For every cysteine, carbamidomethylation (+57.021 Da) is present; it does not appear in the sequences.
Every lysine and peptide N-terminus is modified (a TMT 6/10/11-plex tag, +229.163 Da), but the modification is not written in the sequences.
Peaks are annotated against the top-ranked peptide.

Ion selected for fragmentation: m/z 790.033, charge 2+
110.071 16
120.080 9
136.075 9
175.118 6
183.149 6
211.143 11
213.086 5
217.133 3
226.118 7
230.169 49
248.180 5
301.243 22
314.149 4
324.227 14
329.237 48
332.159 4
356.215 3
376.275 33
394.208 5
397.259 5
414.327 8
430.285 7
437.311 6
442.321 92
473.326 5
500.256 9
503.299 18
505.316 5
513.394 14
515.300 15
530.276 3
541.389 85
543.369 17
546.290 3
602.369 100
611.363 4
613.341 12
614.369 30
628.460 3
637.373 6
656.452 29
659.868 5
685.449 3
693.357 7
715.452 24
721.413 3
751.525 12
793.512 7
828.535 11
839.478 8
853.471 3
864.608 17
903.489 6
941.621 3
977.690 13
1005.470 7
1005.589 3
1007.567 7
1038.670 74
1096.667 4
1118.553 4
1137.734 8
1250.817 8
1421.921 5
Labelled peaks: 376.275 (y1); 505.316 (y2); 602.369 (y3); 715.452 (y4); 828.535 (y5); 941.621 (y6); 1038.670 (y7); 1137.734 (y8); 1250.817 (y9); 329.237 (b1); 442.321 (b2); 541.389 (b3); 751.525 (b5); 864.608 (b6); 977.690 (b7); 301.243 (a1); 414.327 (a2); 513.394 (a3); 183.149 (int(PL-CO)); 211.143 (int(PL)); 324.227 (int(PLL)); 437.311 (int(PLLL)); 230.169 (cleaved tag)
ID: VLVPLLLPEK
ID confidence: confident, 99%
Modifications: only the fixed ones
Calculated monoisotopic mass: 1578.0526 Da
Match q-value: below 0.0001
Protein: Mannose-P-dolichol utilization defect 1 (MPDU1, A0ABI7YCC1)
Residues: 12-21
Stretches of unproven order: none
Looks chimeric with: GLDVPQVSLIINYDLPNNR/3 at m/z 790.44, with 175.118 (y1); 500.256 (y4); 515.300 (b3); 613.341 (y5); 614.369 (b4); 839.478 (b6); 1005.470 (y8); 1118.553 (y9)

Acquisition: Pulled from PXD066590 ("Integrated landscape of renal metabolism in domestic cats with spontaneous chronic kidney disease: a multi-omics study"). organism=Felis catus. Experimental condition: material: kidney cortex. Proteins were cut into peptides with trypsin. The spectra were recorded on Orbitrap Fusion Lumos.